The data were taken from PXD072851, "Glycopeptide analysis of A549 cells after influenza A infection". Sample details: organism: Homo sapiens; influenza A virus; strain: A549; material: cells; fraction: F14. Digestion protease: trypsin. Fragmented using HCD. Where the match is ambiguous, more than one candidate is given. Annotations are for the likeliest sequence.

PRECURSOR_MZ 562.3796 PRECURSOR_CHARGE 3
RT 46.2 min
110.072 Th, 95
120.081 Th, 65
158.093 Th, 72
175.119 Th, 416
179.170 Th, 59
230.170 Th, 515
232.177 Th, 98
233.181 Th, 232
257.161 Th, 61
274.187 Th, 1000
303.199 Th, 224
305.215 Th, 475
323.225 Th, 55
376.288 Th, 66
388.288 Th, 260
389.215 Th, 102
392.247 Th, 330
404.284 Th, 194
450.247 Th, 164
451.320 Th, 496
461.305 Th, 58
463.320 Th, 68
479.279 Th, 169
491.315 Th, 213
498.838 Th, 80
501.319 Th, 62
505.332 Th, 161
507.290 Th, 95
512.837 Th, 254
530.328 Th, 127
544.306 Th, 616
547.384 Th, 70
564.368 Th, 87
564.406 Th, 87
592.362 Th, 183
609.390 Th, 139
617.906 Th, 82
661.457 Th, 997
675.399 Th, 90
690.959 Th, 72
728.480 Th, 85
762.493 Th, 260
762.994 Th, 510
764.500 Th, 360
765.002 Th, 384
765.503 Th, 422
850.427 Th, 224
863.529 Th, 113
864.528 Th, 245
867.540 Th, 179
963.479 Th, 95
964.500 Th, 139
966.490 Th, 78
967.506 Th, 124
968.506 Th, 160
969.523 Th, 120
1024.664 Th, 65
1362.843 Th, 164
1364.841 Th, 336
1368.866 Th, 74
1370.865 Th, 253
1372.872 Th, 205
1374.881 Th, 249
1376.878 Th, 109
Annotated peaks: 661.457 = y3, 451.320 = y1, 305.215 = cleaved tag, 392.247 = b1, 512.837 = b4^2, 592.362 = b3, 479.279 = b2, 609.390 = b6-NH3^2, 564.406 = y2, 564.368 = a3, 617.906 = b6^2, 547.384 = y4^2, 1024.664 = b4
Putative peptide: (+304.21)-SSLK(+304.21)PIK(+304.21) (very high)
Mods: a TMTpro tag on the N-terminus, a TMTpro tag on K4 and a TMTpro tag on K7; Monoisotopic mass: 1684.1069 Da; Intensity explained: 25%; Bonds covered: 6 of 6; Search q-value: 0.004; Taxon: Homo sapiens; Precursor neutral mass: 1684.117 Da; Stretches of unproven order: none